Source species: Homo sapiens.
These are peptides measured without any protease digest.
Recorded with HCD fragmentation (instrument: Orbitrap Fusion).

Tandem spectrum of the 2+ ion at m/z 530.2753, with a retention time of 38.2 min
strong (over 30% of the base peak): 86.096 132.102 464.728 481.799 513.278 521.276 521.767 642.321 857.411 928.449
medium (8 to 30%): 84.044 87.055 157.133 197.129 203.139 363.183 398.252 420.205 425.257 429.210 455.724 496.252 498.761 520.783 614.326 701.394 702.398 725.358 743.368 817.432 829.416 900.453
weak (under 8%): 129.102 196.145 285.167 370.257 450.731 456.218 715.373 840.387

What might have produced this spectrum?
RQLDETNAL 99%

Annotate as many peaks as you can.
84.04 is imm(E-H2O) | 86.10 is imm(L/I) | 87.06 is imm(N) | 132.10 is y1 | 203.14 is y2 | 285.17 is b2 | 363.18 is b6-H2O^2 | 370.26 is a3 | 398.25 is b3 | 420.21 is b7-H2O^2 | 429.21 is b7^2 | 455.72 is b8-H2O^2 | 456.22 is b8-NH3^2 | 464.73 is b8^2 | 496.25 is b4-NH3 | 513.28 is b4 | 521.77 is parent-NH3^2 | 614.33 is a5 | 642.32 is b5 | 715.37 is a6 | 725.36 is b6-H2O | 743.37 is b6 | 829.42 is a7 | 840.39 is b7-NH3 | 857.41 is b7 | 900.45 is a8 | 928.45 is b8

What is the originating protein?
Rho-associated protein kinase 2 (ROCK2, O75116), residues 562 to 570.

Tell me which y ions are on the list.
y1 and y2.

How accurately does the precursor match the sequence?
Calculated m/z 530.2751 implies an error of +0.4 ppm.

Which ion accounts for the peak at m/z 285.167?
m/z 285.167 corresponds to b2, i.e. the first 2 residues (RQ), charge 1+.